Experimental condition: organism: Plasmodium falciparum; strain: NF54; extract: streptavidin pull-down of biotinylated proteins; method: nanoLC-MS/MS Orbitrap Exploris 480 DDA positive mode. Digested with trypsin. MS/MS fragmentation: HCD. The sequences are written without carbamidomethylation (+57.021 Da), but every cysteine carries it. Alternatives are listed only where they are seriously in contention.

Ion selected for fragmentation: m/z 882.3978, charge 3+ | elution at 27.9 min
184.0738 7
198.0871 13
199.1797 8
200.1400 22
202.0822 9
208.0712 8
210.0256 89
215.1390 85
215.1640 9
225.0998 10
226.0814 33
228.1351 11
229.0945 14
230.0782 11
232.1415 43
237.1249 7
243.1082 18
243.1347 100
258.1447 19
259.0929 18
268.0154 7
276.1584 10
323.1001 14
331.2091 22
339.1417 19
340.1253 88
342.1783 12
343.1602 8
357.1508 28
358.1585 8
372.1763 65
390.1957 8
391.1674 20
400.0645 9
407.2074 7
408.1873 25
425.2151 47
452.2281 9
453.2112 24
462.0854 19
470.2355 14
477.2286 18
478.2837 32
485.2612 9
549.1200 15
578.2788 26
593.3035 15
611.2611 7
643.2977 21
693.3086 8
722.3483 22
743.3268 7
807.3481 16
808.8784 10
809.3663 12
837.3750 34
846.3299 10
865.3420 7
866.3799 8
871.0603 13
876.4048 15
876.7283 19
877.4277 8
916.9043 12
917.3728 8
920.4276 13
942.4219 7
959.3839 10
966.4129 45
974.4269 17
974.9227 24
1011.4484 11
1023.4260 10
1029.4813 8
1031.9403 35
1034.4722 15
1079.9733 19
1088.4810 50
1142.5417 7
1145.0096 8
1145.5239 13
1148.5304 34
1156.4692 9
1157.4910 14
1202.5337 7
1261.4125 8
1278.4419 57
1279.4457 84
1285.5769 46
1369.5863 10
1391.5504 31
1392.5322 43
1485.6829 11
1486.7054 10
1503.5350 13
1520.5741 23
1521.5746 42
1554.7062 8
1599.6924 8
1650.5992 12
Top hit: QNNILDDTDMSIHNNLNDTSNEK [99%]
Modified residues: none | Calculated monoisotopic mass: 2644.1671 Da | Precursor mass error: +1.7 ppm | Cleavages seen: 19 of 22 | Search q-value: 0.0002 | Observed mass: 2644.172 Da | Residues the ladder does not order: Q1-N2, S11-I12, E22-K23
Fragment ions: 225.0998 (b2-H2O), 226.0814 (b2-NH3), 243.1082 (b2), 258.1447 (y2-H2O), 276.1584 (y2), 339.1417 (b3-H2O), 340.1253 (b3-NH3), 342.1783 (internal NNI), 343.1602 (internal LND), 357.1508 (b3), 390.1957 (y3), 452.2281 (b4-H2O), 453.2112 (b4-NH3), 470.2355 (b4), 477.2286 (y4), 578.2788 (y5), 643.2977 (y11^2+), 693.3086 (y6), 807.3481 (y7), 808.8784 (y14^2+), 866.3799 (y15^2+), 876.4048 (p-H2O^3+), 876.7283 (p-NH3^3+), 916.9043 (y16^2+), 920.4276 (y8), 974.4269 (y17^2+), 974.9227 (y17^2+ isotope), 1011.4484 (b9-H2O), 1023.4260 (y18-NH3^2+), 1031.9403 (y18^2+), 1034.4722 (y9), 1079.9733 (y19-NH3^2+), 1088.4810 (y19^2+), 1145.0096 (y20^2+), 1148.5304 (y10), 1285.5769 (y11), 1485.6829 (y13), 1599.6924 (y14-NH3)